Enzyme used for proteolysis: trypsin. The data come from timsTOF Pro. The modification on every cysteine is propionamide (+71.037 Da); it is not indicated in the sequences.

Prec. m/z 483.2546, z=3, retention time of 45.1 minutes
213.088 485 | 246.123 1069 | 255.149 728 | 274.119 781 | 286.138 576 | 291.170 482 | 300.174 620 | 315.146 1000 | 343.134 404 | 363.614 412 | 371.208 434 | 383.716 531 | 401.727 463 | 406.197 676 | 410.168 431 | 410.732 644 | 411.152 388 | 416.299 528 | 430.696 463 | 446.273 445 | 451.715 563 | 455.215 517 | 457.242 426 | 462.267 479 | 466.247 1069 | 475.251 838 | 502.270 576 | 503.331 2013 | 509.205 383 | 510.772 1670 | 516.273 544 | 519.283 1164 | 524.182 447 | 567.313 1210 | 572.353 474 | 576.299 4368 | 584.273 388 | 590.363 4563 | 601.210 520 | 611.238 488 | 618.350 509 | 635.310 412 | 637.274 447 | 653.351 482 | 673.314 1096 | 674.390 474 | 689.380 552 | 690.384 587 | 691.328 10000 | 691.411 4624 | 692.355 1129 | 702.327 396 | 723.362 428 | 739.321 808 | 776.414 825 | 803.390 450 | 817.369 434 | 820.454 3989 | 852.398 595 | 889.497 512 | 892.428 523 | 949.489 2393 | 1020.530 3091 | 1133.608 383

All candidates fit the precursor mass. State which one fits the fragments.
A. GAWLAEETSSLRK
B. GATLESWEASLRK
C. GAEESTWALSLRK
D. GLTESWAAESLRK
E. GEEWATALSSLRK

A, peptide GAWLAEETSSLRK. Tally of matched b and y ions: 13 for A, 3 for B, 2 for C, 2 for D and 3 for E.

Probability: 99%
Peaks accounted for:
mz,ion
315.146,b3
371.208,internal-AWL
401.727,y7-H2O²⁺
410.732,y7²⁺
416.299,y3
466.247,y8-H2O²⁺
475.251,y8²⁺
503.331,y4
510.772,y9²⁺
567.313,y10²⁺
572.353,y5-H2O
590.363,y5
674.390,y6-NH3
691.411,y6
820.454,y7
949.489,y8
1020.530,y9
1133.608,y10